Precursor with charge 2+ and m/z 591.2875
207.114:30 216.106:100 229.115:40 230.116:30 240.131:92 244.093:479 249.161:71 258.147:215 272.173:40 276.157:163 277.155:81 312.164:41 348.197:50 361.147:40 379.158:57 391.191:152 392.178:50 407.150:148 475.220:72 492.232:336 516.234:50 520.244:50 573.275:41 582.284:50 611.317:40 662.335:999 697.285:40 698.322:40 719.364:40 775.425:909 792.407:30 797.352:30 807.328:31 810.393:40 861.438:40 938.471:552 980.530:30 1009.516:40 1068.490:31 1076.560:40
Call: DGAYLAVTDEK [99%]
Mods: none | Elemental formula: C51H80N12O20 | Calculated mass: 1180.5612 Da | Bond coverage: 6 of 10 | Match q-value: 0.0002 | Observed mass: 1180.560 Da | Order not shown by the fragments: D1-G2, A6-V7, T8-D9, E10-K11
Marked peaks:
662.34: y6
775.43: y7
938.47: y8
244.09: b3
492.23: y4
258.15: y2-H2O
276.16: y2
407.15: b4
277.16: internal YL
249.16: internal YL-CO
520.24: b5
582.28: precursor-H2O^2
573.28: b6-H2O
1009.52: y9

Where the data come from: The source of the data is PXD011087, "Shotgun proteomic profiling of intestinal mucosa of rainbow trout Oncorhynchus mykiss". The sample was obtained from Oncorhynchus mykiss. Posterior intestinal mucosa scraped, pooled from 3 fish, lysed in urea/thiourea/CHAPS buffer, FASP digestion with trypsin/Lys-C, iRT peptides spiked; microflow C18 LC on TripleTOF 5600+, information-dependent acquisition (Top-40) for library, SWATH for quantification. The sample: material: posterior intestinal mucosa; treatment: Yersinia ruckeri biotype 2 (A7959-11) bath exposure; time: 3 days post exposure; extract: FASP tryptic digest. For digestion, trypsin was used. Measurements were performed with TripleTOF 5600 as the instrument.